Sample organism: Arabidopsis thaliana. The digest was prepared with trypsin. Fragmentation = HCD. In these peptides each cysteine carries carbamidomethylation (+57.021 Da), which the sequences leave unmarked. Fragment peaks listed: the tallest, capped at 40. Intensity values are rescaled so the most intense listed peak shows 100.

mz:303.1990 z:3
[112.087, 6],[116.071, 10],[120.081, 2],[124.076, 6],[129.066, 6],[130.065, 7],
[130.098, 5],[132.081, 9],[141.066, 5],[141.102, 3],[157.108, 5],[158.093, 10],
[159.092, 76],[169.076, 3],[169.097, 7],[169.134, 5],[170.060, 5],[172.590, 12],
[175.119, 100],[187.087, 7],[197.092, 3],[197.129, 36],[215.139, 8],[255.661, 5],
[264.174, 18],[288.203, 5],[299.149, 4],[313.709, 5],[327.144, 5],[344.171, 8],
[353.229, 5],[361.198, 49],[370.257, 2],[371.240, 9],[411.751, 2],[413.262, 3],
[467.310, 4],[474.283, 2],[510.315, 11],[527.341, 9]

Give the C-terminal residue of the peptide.
R, arginine.

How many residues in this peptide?
The peptide has 8 residues.

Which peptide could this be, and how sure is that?
APLVRVPR
Match confidence: very strong, 99%

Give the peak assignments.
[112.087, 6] [imm(R-17)],[116.071, 10] [?],[120.081, 2] [?],[124.076, 6] [?],[129.066, 6] [?],[130.065, 7] [?],
[130.098, 5] [?],[132.081, 9] [?],[141.066, 5] [?],[141.102, 3] [a2],[157.108, 5] [y1-18],[158.093, 10] [y1-17],
[159.092, 76] [?],[169.076, 3] [?],[169.097, 7] [b2],[169.134, 5] [?],[170.060, 5] [?],[172.590, 12] [?],
[175.119, 100] [y1],[187.087, 7] [?],[197.092, 3] [?],[197.129, 36] [?],[215.139, 8] [?],[255.661, 5] [y4-17^2+],
[264.174, 18] [y4^2+],[288.203, 5] [?],[299.149, 4] [?],[313.709, 5] [y5^2+],[327.144, 5] [?],[344.171, 8] [?],
[353.229, 5] [y3-18],[361.198, 49] [?],[370.257, 2] [?],[371.240, 9] [y3],[411.751, 2] [?],[413.262, 3] [?],
[467.310, 4] [?],[474.283, 2] [?],[510.315, 11] [y4-17],[527.341, 9] [y4]

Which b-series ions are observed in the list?
b2.

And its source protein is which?
ABC transporter A family member 10 (ABCA10, Q9FLT4), residues 274 to 281 (other genes whose proteins hold it: 4).

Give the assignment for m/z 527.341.
Ion: y4. m/z: 527.341. Corresponds to the last 4 residues (RVPR), charge 1+.